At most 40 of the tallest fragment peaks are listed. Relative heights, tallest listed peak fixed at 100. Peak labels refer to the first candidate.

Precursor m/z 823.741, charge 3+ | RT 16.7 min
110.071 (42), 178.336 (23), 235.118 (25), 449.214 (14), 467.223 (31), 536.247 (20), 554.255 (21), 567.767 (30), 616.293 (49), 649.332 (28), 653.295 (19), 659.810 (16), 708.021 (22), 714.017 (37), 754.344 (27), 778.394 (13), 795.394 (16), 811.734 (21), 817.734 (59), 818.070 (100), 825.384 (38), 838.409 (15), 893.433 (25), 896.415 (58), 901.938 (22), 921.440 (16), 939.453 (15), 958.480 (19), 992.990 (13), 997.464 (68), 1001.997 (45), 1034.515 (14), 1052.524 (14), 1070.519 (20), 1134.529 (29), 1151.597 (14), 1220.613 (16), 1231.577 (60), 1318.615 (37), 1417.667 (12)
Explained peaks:
y6 653.30
y7 +T 754.34
y8 +A 825.38
y9 +A 896.42
y10 +T 997.46
y11 +H 1134.53
y11^2+ 567.77
y12 +P 1231.58
y12^2+ 616.29
y13 +S 1318.62
y13^2+ 659.81
y14 +V 1417.67
y18^2+ 901.94
y19^2+ +I 958.48
y20^2+ +S 1002.00
y21^2+ +H 1070.52
y21^3+ 714.02
b4 467.22
b5 +S 554.26
b7 +IQ 795.39
b9 +GS 939.45
b10 +I 1052.52
b11 +V 1151.60
y18-NH3^2+ 893.43
y20-H2O^2+ 992.99
b4-H2O 449.21
b5-H2O 536.25
b6-H2O 649.33
b9-H2O 921.44
b10-H2O 1034.52
b12-H2O 1220.61
b15-H2O^2+ 778.39
precursor-H2O^3+ 817.73
precursor-NH3^3+ 818.07
internal PH 235.12
immonium H 110.07
Putative peptide: ESIHSIQGSIVSPHTAATNGGYSR
Conf.: 99%
Close rivals: none found
Modifications: none
Monoisotopic mass: 2468.2044 Da
Share of listed intensity explained: 93%
Backbone bonds with an ion: 15 of 23
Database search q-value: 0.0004

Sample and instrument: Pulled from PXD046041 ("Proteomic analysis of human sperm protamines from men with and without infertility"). The biological material was derived from Homo sapiens. Recorded for this sample: material: sperm; extract: acid-extracted protamines, gel bands of protamine 1 and 2. Protein cleavage by trypsin. Acquired on Orbitrap Fusion Lumos.